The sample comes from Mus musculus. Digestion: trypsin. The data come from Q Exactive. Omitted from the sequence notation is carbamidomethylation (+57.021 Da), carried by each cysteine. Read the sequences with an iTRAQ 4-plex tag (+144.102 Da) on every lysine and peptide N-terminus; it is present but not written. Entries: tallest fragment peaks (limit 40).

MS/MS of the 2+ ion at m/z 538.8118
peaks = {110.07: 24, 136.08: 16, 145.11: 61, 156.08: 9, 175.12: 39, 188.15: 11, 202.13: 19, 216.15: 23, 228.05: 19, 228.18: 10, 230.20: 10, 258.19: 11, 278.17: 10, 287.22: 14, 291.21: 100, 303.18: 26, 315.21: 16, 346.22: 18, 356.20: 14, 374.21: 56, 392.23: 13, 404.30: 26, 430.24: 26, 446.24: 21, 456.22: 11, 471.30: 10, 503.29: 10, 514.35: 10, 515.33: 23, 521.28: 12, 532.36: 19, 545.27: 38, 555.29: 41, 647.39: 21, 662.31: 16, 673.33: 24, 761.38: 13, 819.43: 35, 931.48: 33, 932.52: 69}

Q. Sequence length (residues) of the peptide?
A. It contains 7 residues.

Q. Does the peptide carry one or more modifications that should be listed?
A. No, nothing to report.

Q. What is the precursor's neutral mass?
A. Using (m/z − 1.00728) × 2, the mass is 1075.609 Da.

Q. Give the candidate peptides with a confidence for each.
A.
- LGDDQLK: highly likely
- IGDDQIK: less likely

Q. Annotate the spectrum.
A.
mz,ion
145.11,whole tag
230.20,a1
258.19,b1
287.22,a2
291.21,y1
315.21,b2
404.30,y2
430.24,b3
514.35,y3-H2O
515.33,y3-NH3
532.36,y3
545.27,b4
647.39,y4
673.33,b5
819.43,y6

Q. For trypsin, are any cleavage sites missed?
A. Missed sites: 0.

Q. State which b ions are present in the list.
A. b1, b2, b3, b4 and b5.

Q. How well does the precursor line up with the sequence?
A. The mass error is -2.5 ppm, as the calculated m/z is 538.8131.